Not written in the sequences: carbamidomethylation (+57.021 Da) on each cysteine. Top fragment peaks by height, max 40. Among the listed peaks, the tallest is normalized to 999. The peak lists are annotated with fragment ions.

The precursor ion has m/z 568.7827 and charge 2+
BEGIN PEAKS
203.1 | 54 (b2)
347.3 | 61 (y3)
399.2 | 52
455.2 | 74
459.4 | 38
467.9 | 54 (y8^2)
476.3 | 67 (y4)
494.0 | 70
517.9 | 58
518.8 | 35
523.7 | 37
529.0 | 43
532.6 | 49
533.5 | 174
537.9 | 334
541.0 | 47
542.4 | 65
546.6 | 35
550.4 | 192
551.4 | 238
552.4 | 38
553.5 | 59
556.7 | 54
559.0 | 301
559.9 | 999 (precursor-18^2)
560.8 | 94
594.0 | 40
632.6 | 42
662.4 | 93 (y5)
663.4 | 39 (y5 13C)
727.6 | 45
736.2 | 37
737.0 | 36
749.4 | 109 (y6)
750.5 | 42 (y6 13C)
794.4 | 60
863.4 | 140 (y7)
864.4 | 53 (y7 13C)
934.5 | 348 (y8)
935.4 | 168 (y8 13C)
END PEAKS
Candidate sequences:
  TTANSWETVK [99%]
Modified residues: none
Elemental formula: C49H77N13O18
Calculated monoisotopic mass: 1135.5510 Da
Share of listed intensity explained: 49%
Backbone bonds with an ion: 6 of 9
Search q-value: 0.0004
Protein match: Uncharacterized protein (CGI_10026343, K1QJ93)
Position in protein: 112-121
Protein's organism: Magallana gigas

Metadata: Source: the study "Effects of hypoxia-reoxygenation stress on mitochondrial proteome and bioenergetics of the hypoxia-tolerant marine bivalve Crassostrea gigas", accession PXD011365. The specimen is from Magallana gigas. Sample conditions: material: gill mitochondria; extract: phosphoprotein-enriched mitochondrial proteins. Cleavage enzyme: trypsin. Low-resolution MS/MS; allow 0.5 m/z on fragment masses.